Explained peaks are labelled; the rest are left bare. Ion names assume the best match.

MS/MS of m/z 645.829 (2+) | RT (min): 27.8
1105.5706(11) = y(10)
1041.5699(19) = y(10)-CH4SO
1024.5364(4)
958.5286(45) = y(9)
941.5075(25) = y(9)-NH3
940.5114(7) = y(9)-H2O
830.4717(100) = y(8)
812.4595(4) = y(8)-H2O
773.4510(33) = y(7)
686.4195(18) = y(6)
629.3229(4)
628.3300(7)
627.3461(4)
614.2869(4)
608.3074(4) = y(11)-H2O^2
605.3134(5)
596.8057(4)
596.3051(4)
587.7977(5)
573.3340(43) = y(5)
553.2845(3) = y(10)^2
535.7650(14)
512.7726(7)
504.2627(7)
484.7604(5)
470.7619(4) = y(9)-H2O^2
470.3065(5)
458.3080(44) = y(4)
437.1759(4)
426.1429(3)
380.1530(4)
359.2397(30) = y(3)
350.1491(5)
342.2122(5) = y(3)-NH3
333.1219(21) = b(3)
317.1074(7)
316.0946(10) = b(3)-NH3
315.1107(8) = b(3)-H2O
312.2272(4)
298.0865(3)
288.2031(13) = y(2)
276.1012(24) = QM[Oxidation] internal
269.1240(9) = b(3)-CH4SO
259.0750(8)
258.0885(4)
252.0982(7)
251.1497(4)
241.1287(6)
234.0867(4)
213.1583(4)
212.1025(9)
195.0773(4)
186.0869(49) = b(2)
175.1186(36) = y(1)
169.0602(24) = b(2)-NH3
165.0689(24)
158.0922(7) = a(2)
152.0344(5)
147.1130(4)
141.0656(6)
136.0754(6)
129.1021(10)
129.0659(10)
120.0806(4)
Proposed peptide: GQM[Oxidation]QGSIDVALR (confidence 0.99)
Calculated mass: 1289.6398 Da
Explained intensity: 72%
Cleavages seen: 10 of 11
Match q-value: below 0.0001

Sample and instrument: Proteolysis: trypsin. The peptide ions were fragmented by HCD; the mass spectrometer was Q Exactive.